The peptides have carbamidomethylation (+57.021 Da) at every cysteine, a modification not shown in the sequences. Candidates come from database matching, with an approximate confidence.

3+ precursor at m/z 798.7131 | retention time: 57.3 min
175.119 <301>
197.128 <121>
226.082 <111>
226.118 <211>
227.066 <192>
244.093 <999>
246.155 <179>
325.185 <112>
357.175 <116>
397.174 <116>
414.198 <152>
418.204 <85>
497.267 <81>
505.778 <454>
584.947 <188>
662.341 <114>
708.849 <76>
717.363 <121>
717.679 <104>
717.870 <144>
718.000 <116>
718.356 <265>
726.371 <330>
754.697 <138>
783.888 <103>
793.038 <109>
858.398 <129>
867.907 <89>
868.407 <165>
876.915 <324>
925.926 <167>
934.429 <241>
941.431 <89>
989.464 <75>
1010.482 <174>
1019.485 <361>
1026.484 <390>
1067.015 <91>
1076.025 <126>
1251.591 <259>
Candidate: DQLGLDGEDQPTDERPARPER [99%]
Formula: C97H156N32O39
Precursor mass error: -1.4 ppm
Share of listed intensity explained: 68%
Cleavages seen: 10 of 20
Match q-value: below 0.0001
From protein: Pseudouridine synthase (SPO2984, Q5LP66)
Location: 238-258
Organism: Ruegeria pomeroyi
Precursor neutral mass: 2393.117 Da
Order not fixed by the main ion series: D1-Q2, G7-E8, P11-D13, E14-E20
Peaks accounted for: 244.09 is b(2) | 505.78 is y(8)(2+) | 1019.49 is y(18)(2+) | 726.37 is y(12)(2+) | 876.92 is y(15)(2+) | 175.12 is y(1) | 934.43 is y(16)(2+) | 226.12 is internal QP | 227.07 is b(2)-NH3 | 1010.48 is y(18)-H2O(2+) | 868.41 is y(15)-NH3(2+) | 414.20 is b(4) | 717.87 is y(12)-H2O(2+) isotope | 1076.03 is y(19)(2+) | 717.36 is y(12)-H2O(2+) | 357.18 is b(3) | 397.17 is b(4)-NH3 | 662.34 is y(11)(2+) | 226.08 is b(2)-H2O | 793.04 is precursor-NH3(3+) | 783.89 is y(13)(2+) | 1067.02 is y(19)-H2O(2+) | 867.91 is y(15)-H2O(2+) | 497.27 is y(8)-NH3(2+)
Likely interfering peptide: LTQPQPAPLDDGDAR, charge 2, m/z 797.40; its peaks: 246.16 is y(2) | 418.20 is y(4) | 858.40 is y(8) | 1026.48 is y(10) | 1251.59 is y(12)

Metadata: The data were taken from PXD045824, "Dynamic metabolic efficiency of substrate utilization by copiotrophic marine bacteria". The study's record names Alteromonas macleodii and Ruegeria pomeroyi DSS-3. Experimental condition: strain: DSS-3; material: cells; medium: acetate. The proteins had been digested by trypsin. Instrument: Orbitrap Fusion.